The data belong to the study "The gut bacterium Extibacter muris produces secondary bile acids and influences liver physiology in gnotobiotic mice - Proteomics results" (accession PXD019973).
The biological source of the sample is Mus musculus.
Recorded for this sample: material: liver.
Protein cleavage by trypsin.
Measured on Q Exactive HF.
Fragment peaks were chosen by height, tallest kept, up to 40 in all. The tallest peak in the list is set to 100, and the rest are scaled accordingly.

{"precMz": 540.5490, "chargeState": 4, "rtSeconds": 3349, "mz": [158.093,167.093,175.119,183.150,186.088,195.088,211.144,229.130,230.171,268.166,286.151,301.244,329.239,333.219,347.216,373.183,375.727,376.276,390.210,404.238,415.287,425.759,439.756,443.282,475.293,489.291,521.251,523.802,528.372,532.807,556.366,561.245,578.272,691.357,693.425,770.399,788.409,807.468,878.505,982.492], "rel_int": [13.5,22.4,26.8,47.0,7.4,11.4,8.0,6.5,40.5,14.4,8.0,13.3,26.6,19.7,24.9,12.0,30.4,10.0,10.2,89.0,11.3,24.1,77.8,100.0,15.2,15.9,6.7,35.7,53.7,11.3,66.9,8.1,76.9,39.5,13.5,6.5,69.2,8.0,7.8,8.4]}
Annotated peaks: 175.119 = y1 +R | 390.210 = y4 +SGA | 521.251 = y5 +M | 578.272 = y6 +G | 691.357 = y7 +I | 788.409 = y8 +P | 982.492 = y10 +GH | 329.239 = b1 +(+229.16)-V | 443.282 = b2 +N | 556.366 = b3 +I | 693.425 = b4 +H | 347.216 = b4++ | 375.727 = b5++ +G | 807.468 = b6 +G | 404.238 = b6++ | 878.505 = b7 +A | 439.756 = b7++ | 489.291 = b8++ +V | 532.807 = b9++ +S | 158.093 = y1-NH3 | 229.130 = y2-NH3 | 286.151 = y3-NH3 | 373.183 = y4-NH3 | 561.245 = y6-NH3 | 770.399 = y8-H2O | 523.802 = b9-H2O++ | 301.244 = a1 | 415.287 = a2 | 528.372 = a3 | 167.093 = internal HG-CO | 183.150 = internal PI-CO | 186.088 = internal GGA | 195.088 = internal HG | 211.144 = internal PI | 268.166 = internal PIG | 230.171 = intact tag
Assignment: (+229.16)-VNIHGGAVSLGHPIGMSGAR, secure
Elemental formula: C90[13C]4H156N29[15N]O26S; Theoretical neutral mass: 2158.1632 Da; Backbone bonds with an ion: 16 of 19; Taxon: Mus musculus; Precursor neutral mass: 2158.167 Da; Residues whose order the peaks leave open: G11-H12, S17-A19